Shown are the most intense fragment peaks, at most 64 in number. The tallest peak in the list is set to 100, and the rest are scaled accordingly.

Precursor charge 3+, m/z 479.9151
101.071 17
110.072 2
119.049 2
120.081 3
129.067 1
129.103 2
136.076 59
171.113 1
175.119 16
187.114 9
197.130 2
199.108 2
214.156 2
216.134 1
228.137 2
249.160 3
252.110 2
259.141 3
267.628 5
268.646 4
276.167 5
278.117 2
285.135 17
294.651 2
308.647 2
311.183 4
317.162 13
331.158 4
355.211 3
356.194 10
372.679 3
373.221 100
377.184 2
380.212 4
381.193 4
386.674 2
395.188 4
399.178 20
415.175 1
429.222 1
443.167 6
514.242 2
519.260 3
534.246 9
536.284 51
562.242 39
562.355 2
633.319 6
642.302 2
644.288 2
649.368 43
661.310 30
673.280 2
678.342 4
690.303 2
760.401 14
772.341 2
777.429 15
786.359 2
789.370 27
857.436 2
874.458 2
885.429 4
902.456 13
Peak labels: 175.12 [y1]; 276.17 [y2]; 373.22 [y3]; 187.11 [y3++]; 536.28 [y4]; 268.65 [y4++]; 649.37 [y5]; 777.43 [y6]; 285.14 [b2]; 399.18 [b3]; 562.24 [b4]; 661.31 [b5]; 331.16 [b5++]; 789.37 [b6]; 395.19 [b6++]; 902.46 [b7]; 259.14 [y2-NH3]; 355.21 [y3-H2O]; 356.19 [y3-NH3]; 519.26 [y4-NH3]; 760.40 [y6-NH3]; 380.21 [y6-H2O++]; 644.29 [b5-NH3]; 772.34 [b6-NH3]; 386.67 [b6-NH3++]; 885.43 [b7-NH3]; 534.25 [a4]; 633.32 [a5]; 874.46 [a7]; 171.11 [internal PT-CO]; 199.11 [internal PT]; 228.14 [internal VQ]; 252.11 [internal HN]; 278.12 [internal NY]; 377.18 [internal NYV]; 415.18 [internal HNY]; 514.24 [internal HNYV]; 101.07 [imm. Q]; 110.07 [imm. H]; 120.08 [imm. F]; 136.08 [imm. Y]
Leading candidate: FHNYVQLYPTR
Estimated probability: 99%
Alternatives: none found
Elemental formula: C68H96N18O17
Calculated mass: 1436.7201 Da
Error: +2.4 ppm
Intensity explained: 89%
Bonds covered: 9 of 10
Protein: DUF2193 domain-containing protein (MMP0961, Q6LYM9)
Taxon: Methanococcus maripaludis
Neutral mass: 1436.723 Da
Order not shown by the fragments: F1-H2

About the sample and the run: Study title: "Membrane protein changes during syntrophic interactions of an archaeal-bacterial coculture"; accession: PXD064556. The study covers Nitratidesulfovibrio vulgaris str. Hildenborough and Methanococcus maripaludis S2. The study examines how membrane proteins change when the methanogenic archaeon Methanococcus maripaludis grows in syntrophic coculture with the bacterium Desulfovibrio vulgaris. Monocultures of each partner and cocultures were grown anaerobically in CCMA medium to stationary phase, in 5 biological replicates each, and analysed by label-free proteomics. Experimental condition: treatment: monoculture; material: whole cells; medium: CCMA medium, anaerobic, 37 °C; time: stationary phase. Protease used: trypsin. Spectra were recorded on Orbitrap Exploris 480 using HCD fragmentation.